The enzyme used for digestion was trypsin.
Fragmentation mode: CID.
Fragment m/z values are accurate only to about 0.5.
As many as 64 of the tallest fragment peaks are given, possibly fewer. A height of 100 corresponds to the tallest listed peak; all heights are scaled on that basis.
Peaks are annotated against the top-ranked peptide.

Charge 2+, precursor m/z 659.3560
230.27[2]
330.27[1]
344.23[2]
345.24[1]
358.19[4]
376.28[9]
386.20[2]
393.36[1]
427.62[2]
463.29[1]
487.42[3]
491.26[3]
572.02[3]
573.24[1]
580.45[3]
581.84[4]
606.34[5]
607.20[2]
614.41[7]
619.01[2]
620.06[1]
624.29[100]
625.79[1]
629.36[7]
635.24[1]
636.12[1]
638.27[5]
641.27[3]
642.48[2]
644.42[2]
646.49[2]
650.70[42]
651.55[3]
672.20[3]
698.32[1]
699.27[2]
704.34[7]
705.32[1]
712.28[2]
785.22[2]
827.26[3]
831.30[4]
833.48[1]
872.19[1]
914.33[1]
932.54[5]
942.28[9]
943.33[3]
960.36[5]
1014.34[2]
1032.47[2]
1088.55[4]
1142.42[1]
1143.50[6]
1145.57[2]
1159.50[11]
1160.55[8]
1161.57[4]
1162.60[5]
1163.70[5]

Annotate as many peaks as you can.
376.28 (y1 +K[TMT6plex]), 491.26 (y2 +D), 606.34 (y3 +D), 960.36 (y7), 712.28 (b6), 827.26 (b7 +D), 942.28 (b8 +D), 704.34 (y4-NH3), 1014.34 (y8-NH3), 650.70 (p-H2O^2), 607.20 (y3 M+1), 705.32 (y4-NH3 M+1)

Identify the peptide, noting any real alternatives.
[TMT6plex]-GAPAADDDK[TMT6plex] 0.95

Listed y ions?
y1, y2, y3 and y7.

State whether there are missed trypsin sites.
Missed cleavages: none.

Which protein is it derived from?
Forkhead box protein G1 (Foxg1, Q60987), residues 87 to 95.